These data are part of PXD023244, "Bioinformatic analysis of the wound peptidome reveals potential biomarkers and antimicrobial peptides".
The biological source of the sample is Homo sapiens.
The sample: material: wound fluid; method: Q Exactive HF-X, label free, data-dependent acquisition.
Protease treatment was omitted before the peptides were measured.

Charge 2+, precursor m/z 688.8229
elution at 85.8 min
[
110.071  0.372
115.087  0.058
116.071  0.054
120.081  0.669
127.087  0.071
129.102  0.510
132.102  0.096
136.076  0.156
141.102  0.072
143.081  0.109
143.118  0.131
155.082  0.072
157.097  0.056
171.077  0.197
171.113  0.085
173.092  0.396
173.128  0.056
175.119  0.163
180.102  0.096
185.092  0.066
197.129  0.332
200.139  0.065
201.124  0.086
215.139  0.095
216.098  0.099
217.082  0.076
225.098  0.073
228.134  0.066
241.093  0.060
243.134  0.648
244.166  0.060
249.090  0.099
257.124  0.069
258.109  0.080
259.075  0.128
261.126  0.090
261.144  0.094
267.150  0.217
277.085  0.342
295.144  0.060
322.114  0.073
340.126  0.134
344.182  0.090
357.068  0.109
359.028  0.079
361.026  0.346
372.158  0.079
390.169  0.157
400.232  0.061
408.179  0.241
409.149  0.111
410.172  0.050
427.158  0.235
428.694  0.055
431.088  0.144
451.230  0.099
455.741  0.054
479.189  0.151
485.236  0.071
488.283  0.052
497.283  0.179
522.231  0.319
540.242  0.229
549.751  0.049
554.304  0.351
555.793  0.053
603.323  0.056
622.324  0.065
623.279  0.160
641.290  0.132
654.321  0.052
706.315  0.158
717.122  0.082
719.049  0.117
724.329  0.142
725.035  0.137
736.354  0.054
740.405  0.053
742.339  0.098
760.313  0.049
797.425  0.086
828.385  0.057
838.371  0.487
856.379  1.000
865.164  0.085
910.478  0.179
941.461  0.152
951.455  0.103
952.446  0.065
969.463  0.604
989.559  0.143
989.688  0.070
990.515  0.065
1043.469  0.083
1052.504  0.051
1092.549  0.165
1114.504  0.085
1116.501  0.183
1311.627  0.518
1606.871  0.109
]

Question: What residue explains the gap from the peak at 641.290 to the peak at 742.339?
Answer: A residue mass of 101.048, that of threonine (T), matches the observed gap of 101.049.

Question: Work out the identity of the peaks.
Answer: 110.071 = immonium H; 132.102 = y1; 243.134 = y2-H2O; 261.144 = y2; 322.114 = b3-H2O; 340.126 = b3; 344.182 = y3-CH4SO; 390.169 = y3-H2O; 408.179 = y3; 409.149 = b4-H2O; 427.158 = b4; 428.694 = b8²⁺; 485.236 = b9²⁺; 522.231 = b5-H2O; 540.242 = b5; 549.751 = b10-H2O²⁺; 623.279 = b11²⁺; 641.290 = b6; 724.329 = b7-H2O; 736.354 = y6; 742.339 = b7; 828.385 = a8; 838.371 = b8-H2O; 856.379 = b8; 951.455 = b9-H2O; 952.446 = b9-NH3; 969.463 = b9; 1052.504 = b10-CH4SO; 1116.501 = b10

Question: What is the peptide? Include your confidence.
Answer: DSHSLTTNIM[+15.9949]EI
Assignment confidence: firm